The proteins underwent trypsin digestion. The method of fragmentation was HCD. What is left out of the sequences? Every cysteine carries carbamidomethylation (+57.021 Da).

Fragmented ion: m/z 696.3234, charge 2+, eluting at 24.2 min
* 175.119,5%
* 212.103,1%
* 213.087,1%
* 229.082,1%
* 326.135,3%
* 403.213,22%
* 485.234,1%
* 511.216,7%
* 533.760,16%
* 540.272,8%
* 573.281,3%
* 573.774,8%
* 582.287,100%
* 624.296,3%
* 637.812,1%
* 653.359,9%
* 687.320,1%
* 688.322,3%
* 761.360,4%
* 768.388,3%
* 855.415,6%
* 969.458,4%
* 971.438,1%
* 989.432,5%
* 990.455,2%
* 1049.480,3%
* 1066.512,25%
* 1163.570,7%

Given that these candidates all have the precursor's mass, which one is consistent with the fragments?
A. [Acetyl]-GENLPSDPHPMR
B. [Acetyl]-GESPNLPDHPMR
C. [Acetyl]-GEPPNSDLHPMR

The answer is [Acetyl]-GEPPNSDLHPMR, option C.

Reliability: very high, 99%
Peak assignments:
mz,ion
175.119,y1
212.103,int PN
229.082,b2
326.135,b3
403.213,y3
485.234,y8²⁺
511.216,int PPNSD
533.760,y9²⁺
540.272,y4
573.281,y10-H2O²⁺
573.774,y10-NH3²⁺
582.287,y10²⁺
624.296,int PPNSDL
653.359,y5
687.320,precursor-H2O²⁺
768.388,y6
855.415,y7
969.458,y8
989.432,b9
1049.480,y9-NH3
1066.512,y9
1163.570,y10